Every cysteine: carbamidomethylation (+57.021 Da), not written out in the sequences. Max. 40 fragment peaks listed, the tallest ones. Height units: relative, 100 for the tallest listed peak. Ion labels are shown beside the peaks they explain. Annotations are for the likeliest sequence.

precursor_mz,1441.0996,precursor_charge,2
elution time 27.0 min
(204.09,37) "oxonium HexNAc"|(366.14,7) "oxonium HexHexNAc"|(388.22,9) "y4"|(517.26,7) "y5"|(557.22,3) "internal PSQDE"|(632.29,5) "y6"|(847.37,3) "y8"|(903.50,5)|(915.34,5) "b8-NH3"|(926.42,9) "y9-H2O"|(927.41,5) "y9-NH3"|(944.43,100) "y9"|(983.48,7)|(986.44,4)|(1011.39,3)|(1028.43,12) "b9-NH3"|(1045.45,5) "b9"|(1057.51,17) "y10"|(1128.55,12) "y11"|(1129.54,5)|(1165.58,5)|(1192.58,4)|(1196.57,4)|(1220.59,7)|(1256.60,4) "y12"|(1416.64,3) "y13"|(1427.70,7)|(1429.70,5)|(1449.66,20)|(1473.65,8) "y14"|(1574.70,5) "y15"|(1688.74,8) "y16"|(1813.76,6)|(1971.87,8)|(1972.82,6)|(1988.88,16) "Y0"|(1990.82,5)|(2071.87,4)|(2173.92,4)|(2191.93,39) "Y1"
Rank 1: WN[Glycan:HexNAc2Hex3]NTGCQALPSQDEGPSK 0.90
Modified residues: an N-glycan of composition HexNAc2Hex3 on N2
Elemental formula: C116H181N27O56S
Share of listed intensity explained: 75%
Backbone bonds with an ion: 12 of 17
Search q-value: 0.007
Species: Homo sapiens
Observed mass: 2880.185 Da

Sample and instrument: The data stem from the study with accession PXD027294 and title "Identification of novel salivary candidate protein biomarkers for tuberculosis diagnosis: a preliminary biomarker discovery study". This one is from Homo sapiens. Experimental condition: material: saliva. Protein digestion was performed with trypsin. MS instrument: Q Exactive | fragmentation: HCD.